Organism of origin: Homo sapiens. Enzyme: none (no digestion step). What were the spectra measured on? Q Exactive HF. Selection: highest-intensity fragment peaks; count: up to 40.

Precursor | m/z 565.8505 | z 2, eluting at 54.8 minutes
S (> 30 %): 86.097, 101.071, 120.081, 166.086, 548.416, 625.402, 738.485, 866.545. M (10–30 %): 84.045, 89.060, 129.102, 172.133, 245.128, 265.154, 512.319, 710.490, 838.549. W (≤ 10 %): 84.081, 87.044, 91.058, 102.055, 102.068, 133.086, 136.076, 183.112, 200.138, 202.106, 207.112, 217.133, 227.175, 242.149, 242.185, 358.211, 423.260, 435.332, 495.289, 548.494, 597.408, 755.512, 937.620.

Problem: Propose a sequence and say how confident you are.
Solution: RIIEILQVF
P(correct): 99%

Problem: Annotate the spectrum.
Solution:
ion	m/z
immonium E-H2O	84.05
immonium L/I	86.10
immonium Q	101.07
immonium E	102.06
immonium F	120.08
y1	166.09
internal II	227.18
internal LQ	242.15
y2	265.15
b4-NH3	495.29
b4	512.32
a5	597.41
b5	625.40
a6	710.49
b6	738.49
a7	838.55
b7	866.55

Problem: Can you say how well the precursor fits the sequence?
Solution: Against the calculated m/z of 565.8502, the error is +0.5 ppm.

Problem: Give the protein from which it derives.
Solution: Son of sevenless homolog 1 (SOS1, Q07889), residues 854 to 862 (not unique: other genes encoding it, 1).